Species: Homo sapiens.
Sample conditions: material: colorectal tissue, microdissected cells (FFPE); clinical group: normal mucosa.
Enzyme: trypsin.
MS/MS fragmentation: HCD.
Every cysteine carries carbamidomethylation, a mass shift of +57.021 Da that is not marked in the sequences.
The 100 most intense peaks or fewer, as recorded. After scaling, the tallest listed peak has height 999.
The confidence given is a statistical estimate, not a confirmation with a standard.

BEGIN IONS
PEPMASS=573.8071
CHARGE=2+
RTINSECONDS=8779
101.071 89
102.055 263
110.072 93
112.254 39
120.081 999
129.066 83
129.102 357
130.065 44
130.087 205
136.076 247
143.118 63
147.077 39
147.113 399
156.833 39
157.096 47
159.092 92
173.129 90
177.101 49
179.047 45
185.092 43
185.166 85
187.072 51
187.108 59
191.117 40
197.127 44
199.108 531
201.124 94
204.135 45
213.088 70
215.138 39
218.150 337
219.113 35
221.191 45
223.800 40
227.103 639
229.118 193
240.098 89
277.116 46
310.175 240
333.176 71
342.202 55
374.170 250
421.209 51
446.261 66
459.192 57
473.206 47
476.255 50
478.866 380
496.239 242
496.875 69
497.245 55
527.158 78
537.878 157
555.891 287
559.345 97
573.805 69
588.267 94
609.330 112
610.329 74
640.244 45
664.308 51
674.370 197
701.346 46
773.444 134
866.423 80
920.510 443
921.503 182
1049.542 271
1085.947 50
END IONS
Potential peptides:
  PEFVDIIN[+0.9840]AK, probability 99%
Formula: C53H83N11O17
Calculated mass: 1145.5968 Da
Precursor mass error: +2.4 ppm
Species: Homo sapiens
Order taken from the database: none
What each peak is: 120.081 (F immonium), 227.103 (b2), 199.108 (a2), 920.510 (y8), 147.113 (y1), 129.102 (y1-H2O), 218.150 (y2), 1049.542 (y9), 102.055 (E immonium), 374.170 (b3), 130.087 (y1-NH3), 674.370 (y6), 229.118 (DI internal), 773.444 (y7), 559.345 (y5), 201.124 (y2-NH3), 588.267 (b5), 333.176 (y3), 573.805 (parent 2+), 446.261 (y4), 342.202 (DII internal), 187.072 (N[+0.9840]A internal), 701.346 (b6), 277.116 (EF internal)